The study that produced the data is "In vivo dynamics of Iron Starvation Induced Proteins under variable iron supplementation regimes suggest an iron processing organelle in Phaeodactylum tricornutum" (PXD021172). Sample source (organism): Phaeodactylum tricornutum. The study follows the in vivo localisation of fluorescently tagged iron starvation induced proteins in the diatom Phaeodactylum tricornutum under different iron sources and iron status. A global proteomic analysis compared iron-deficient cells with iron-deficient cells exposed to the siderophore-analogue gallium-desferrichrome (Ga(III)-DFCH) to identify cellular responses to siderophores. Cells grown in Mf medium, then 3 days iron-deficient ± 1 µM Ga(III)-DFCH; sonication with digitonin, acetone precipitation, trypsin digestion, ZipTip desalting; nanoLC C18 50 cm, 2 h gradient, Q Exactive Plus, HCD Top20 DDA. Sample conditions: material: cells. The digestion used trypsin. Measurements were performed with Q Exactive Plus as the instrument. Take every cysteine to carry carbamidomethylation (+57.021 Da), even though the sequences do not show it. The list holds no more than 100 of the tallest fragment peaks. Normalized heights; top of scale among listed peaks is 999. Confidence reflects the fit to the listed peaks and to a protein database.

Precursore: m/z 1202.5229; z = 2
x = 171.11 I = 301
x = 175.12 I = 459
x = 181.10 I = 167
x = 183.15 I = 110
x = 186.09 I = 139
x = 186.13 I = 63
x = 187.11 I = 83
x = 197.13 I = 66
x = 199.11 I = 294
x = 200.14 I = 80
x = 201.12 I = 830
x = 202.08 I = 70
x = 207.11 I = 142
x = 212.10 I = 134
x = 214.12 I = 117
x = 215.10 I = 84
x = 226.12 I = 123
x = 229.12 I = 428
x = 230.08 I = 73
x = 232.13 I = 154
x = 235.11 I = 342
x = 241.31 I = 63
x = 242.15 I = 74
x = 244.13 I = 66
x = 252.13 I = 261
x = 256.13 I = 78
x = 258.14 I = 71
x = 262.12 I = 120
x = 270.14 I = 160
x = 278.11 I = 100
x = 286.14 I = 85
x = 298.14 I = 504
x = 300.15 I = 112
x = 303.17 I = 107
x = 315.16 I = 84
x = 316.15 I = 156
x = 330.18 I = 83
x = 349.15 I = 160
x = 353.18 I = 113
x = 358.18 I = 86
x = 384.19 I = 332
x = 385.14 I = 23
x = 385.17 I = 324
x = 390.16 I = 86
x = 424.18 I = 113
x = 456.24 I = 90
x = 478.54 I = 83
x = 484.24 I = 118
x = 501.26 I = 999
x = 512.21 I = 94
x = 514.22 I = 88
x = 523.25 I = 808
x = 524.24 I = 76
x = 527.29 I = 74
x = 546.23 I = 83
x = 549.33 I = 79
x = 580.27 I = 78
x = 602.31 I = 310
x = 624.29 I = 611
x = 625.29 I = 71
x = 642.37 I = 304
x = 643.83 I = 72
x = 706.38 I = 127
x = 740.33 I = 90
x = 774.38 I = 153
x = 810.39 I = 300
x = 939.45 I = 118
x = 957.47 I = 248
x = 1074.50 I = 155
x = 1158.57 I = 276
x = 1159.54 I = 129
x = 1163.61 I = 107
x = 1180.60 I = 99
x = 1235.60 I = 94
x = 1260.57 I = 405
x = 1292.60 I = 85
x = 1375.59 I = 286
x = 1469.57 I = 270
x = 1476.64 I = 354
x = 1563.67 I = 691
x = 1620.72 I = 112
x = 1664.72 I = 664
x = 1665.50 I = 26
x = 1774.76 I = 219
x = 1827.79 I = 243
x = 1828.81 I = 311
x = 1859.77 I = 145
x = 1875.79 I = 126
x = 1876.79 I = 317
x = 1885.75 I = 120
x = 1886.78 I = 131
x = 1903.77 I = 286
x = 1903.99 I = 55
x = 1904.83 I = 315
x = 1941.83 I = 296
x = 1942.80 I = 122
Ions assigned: 171.11 -> internal TP-28, 181.10 -> internal TP-18, 186.09 -> internal AN, 187.11 -> internal SV, 199.11 -> internal TP, 201.12 -> a2, 207.11 -> internal SF-28, 214.12 -> y2-18, 215.10 -> y2-17, 229.12 -> b2, 232.13 -> y2, 235.11 -> internal SF, 252.13 -> internal PTA-18, 262.12 -> internal FN, 270.14 -> internal PTA, 278.11 -> internal NY, 286.14 -> y3-17, 298.14 -> b3-18, 300.15 -> internal TPT, 303.17 -> y3, 316.15 -> b3, 349.15 -> internal SFN, 384.19 -> internal PTAN, 484.24 -> y5-17, 501.26 -> y5, 512.21 -> internal SFNY, 602.31 -> y6, 740.33 -> b6, 1159.54 -> y11, 1260.57 -> y12, 1375.59 -> y13, 1469.57 -> b13, 1476.64 -> y14, 1563.67 -> y15, 1664.72 -> y16, 1827.79 -> y17, 1875.79 -> a17, 1885.75 -> b17-18, 1886.78 -> b17-17, 1903.77 -> b17, 1941.83 -> y18
Peptide candidates:
1. DISFNYTSTDTSDFSVTPTANV plus a sodium ion in place of a proton (+21.982 Da), site not determined, probability 0.90
Source protein: Ribulose bisphosphate carboxylase large chain (rbcL, Q9TK52)
Residues: 469-490
Protein's organism: Phaeodactylum tricornutum
Observed mass: 2403.031 Da